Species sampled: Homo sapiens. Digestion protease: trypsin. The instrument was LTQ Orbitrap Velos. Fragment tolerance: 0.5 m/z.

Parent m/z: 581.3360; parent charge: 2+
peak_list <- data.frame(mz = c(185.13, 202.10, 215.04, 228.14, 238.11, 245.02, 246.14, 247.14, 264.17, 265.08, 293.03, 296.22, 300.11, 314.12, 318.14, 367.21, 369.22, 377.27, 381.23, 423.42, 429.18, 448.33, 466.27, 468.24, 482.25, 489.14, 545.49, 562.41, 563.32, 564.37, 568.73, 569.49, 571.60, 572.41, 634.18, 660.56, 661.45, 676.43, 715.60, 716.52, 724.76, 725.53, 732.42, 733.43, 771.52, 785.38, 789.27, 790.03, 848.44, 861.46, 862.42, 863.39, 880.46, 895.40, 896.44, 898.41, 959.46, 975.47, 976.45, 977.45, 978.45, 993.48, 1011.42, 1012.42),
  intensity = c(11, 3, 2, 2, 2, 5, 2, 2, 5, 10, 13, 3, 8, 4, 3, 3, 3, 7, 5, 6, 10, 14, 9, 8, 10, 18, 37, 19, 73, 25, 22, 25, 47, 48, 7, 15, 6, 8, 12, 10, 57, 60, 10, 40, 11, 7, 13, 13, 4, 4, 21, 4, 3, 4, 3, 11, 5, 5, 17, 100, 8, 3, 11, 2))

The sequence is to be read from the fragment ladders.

The 2+ precursor ion, m/z 581.3360, has neutral mass 1160.657 Da.

y fragments, read from the C-terminus, starting with one water and one proton (19.018):
y2 264.17: +245.15 = a gap (could be M + N, in either order)
y3 377.27: +113.10 = L/I
y4 448.33: +71.06 = A
y6 676.43: +228.10 = a gap (could be D + L/I, or E + V, or M + P, or N + N, in either order)
y7 733.43: +57.00 = G
y8 862.42: +128.99 = E
y9 977.45: +115.03 = D
Mass difference, last y ion to MH+: 184.21 = a gap (could be A + L/I, or P + S, in either order)

From a start of one proton (1.007), the b ions read from the N-terminal end:
b2 185.13: +184.12 = a gap (could be A + L/I, or P + S, in either order)
b3 300.11: +114.98 = D
b4 429.18: +129.07 = E
b ion 785.38: +356.20 = a gap (residues unknown)
b ion 898.41: +113.03 = L/I
b ion 1011.42: +113.01 = L/I
Spacing between the final b ion and MH+ minus water: 132.23 = a gap (residues unknown)

Putting the steps together: [184.12]DEG[228.10]ALL[132.23]. This is not a full sequence. Leu and Ile weigh the same, so both are written L.

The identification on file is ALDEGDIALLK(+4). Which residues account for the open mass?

AL accounts for the 184.12 gap (calc. 184.121).
DI accounts for the 228.10 gap (calc. 228.111).
K(+4) accounts for the 132.23 gap (calc. 132.120).
The whole peptide comes to 1160.659 Da, against 1160.657 measured.

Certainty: firm, 98%
Identified fragments: b(2) = 185.13; y(2) = 264.17; b(3) = 300.11; y(7)(2+) = 367.21; y(3) = 377.27; b(4) = 429.18; y(4) = 448.33; b(5)-H2O = 468.24; y(9)(2+) = 489.14; precursor-H2O(2+) = 572.41; y(6) = 676.43; y(7) = 733.43; b(8) = 785.38; y(8) = 862.42; y(8) 13C = 863.39; b(9)-H2O = 880.46; b(9) = 898.41; y(9)-H2O = 959.46; y(9) = 977.45; y(9) 13C = 978.45; b(10)-H2O = 993.48; b(10) = 1011.42; b(10) 13C = 1012.42